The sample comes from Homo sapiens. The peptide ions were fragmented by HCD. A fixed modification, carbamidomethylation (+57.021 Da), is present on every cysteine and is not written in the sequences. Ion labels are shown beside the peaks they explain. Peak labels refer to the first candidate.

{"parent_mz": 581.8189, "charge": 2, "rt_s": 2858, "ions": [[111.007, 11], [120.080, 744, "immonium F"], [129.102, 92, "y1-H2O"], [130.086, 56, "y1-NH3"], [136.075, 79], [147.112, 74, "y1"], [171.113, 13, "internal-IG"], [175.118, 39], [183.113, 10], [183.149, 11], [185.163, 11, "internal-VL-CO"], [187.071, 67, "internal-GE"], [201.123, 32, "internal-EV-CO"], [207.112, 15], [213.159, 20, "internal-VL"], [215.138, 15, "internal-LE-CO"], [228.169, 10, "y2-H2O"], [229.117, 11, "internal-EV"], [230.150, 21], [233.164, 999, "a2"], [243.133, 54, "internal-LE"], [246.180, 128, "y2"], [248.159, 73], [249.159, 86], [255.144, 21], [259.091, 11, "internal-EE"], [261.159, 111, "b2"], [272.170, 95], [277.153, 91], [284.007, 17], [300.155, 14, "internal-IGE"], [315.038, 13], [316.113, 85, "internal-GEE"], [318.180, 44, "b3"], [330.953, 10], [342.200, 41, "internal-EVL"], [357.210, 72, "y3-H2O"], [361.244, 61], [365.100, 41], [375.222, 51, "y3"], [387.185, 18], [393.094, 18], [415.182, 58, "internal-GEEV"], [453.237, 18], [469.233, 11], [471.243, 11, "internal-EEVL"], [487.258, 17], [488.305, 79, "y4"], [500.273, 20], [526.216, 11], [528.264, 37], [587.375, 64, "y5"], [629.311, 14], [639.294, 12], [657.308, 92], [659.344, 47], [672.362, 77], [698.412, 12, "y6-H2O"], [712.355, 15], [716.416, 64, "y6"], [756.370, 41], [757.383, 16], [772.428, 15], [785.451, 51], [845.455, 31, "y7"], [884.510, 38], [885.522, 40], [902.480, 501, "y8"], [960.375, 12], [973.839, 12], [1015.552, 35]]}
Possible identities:
- FIGEEVLEVK (confident, 99%)
Modified residues: none; Formula: C54H87N11O17; Intensity explained: 72%; Bonds covered: 8 of 9; Protein's organism: Homo sapiens; Stretches of unproven order: F1-I2